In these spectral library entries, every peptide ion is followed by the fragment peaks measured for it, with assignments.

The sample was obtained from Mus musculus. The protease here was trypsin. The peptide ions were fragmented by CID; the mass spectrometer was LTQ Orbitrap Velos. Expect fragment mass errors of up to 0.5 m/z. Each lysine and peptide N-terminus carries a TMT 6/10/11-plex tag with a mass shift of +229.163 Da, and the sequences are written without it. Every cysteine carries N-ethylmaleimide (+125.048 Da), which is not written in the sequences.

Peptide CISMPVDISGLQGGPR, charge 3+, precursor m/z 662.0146
312.3  19
329.2  19 = y3
386.2  73 = y4
387.3  14 = y4 13C
443.3  16
470.2  15
514.3  41 = y5
515.2  17 = y5 13C
539.4  28
548.3  14
550.9  40
598.9  29
604.9  26
607.3  72 = b8²⁺
607.9  100
608.9  14
612.4  14
621.4  21
624.2  17
624.9  37
627.3  36 = y6
634.2  17
644.2  23
645.5  53
646.4  16
647.4  20
648.2  20
650.6  74 = b9²⁺
651.4  96
652.2  23
653.4  19
670.5  52 = b10-H2O²⁺
679.6  14 = b10²⁺
684.3  84 = y7
685.4  43 = y7 13C
711.4  18
728.5  14
735.7  25
736.5  82
741.3  30
757.8  15
759.4  23
768.1  13
771.4  91 = y8
772.4  34 = y8 13C
775.9  15
778.9  23
785.4  14
789.4  74 = b4
790.4  26 = b4 13C
791.5  15
827.8  51
828.7  77 = b13²⁺
857.2  28 = b14²⁺
860.8  19
906.1  18
985.6  15 = b6
986.5  14
999.6  15 = y10
1068.5  13
1100.5  28 = b7
1101.5  24 = b7 13C
1213.5  14 = b8
1214.6  16
Confidence in the match: very strong, 99%

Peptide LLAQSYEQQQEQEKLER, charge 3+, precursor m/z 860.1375
343.2  19 = b1
388.3  8
456.3  12 = b2
457.1  6
516.4  17 = y6²⁺
527.4  12 = b3
581.2  8
636.6  8
655.5  16 = b4
656.4  8 = b4 13C
700.1  6
708.9  6 = y9²⁺
742.5  10 = b5
764.3  14
765.1  13
773.1  23 = y10²⁺
774.4  12 = y4 or b11²⁺
817.4  8
828.7  6
837.6  12 = y11²⁺
839.4  7
840.4  5
848.4  9
854.4  7 = precursor-H2O³⁺
887.5  5 = b6-H2O
903.5  6 = y5
905.6  8 = b6
906.5  7
919.4  12 = y12²⁺
954.1  7
962.8  20 = y13²⁺
1017.8  9
1018.5  14
1026.9  18 = y14²⁺
1034.5  22 = b7
1035.6  8 = b7 13C
1053.7  9
1062.3  59 = y15²⁺
1063.3  7
1081.8  19 = b14²⁺
1110.3  8
1119.0  95 = y16²⁺
1120.3  8
1138.5  8
1162.6  10 = b8
1163.6  10
1166.7  6
1175.5  40
1189.1  8
1193.7  7 = b16-H2O²⁺
1194.8  13
1202.4  23 = b16²⁺
1203.2  75
1204.2  33
1211.3  72
1212.3  100
1213.2  68
1214.2  12
1289.9  6
1290.6  5
1291.7  5
1547.7  5 = b11
1548.7  7
1805.8  7
Confidence in the match: very strong, 99%

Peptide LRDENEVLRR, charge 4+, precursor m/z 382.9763
175.2  8 = y1
230.2  11
255.0  4
259.2  8
269.1  8
270.1  52
272.1  22
272.9  6
289.1  8
293.1  4
307.5  11
319.1  4
321.1  5
323.0  16
324.0  5
326.1  6
337.0  18 = y5²⁺
338.0  6
339.1  8
341.9  5
343.2  6
343.9  4
347.1  11
351.1  9
353.0  5
355.1  9
360.3  8
361.6  6
362.9  6
364.0  5
365.1  100
366.2  6
367.3  8
368.4  17
371.9  12
372.8  8
374.1  46
374.9  8
376.3  11
377.2  10
392.0  6
393.7  6
401.0  38
416.4  5
419.1  4
427.3  9
429.4  13 = b5²⁺
449.4  5
452.3  16
458.2  23 = y7²⁺
458.9  14
461.4  19
473.3  4
479.9  12
486.9  4
490.1  6
493.8  39 = b6²⁺
495.0  4
504.7  10
506.9  4
515.9  5
525.3  5
543.3  5
594.3  8
Confidence in the match: very strong, 98%

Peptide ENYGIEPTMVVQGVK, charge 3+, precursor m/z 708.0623
376.3  37 = y1
377.2  5 = y1 13C
447.3  7
475.4  18 = y2
532.3  50 = y3
533.3  8 = y3 13C
594.4  12 = y9²⁺
623.8  26 = b9-H2O²⁺
633.0  11 = b9²⁺
651.0  8
656.4  6
657.5  6
658.5  8
660.4  25 = y4
671.8  5
673.5  8 = b10-H2O²⁺
679.5  8
682.4  79 = b10²⁺
683.3  11
686.5  35
689.6  8
691.4  7
692.7  8
693.8  8
695.4  8
696.3  6
699.1  28
724.4  6
726.5  29
728.0  6
732.0  53 = b11²⁺
732.8  5
745.3  12
755.5  7
759.5  15 = y5
785.5  5
791.0  6
796.0  24 = b12²⁺
797.1  8
804.6  16
806.4  9 = b5
824.5  80 = b13²⁺
825.7  24
826.4  9
834.5  6
842.8  5
847.4  42
859.9  8
874.0  100 = b14²⁺
875.0  11
878.1  6
891.4  10
928.4  5
935.4  20 = b6
936.4  7 = b6 13C
983.6  11
1038.5  6
1056.5  5
1257.6  6
1259.6  6
1260.5  8
1264.6  6 = b9
1363.6  7 = b10
1462.6  5 = b11
Confidence in the match: very strong, 99%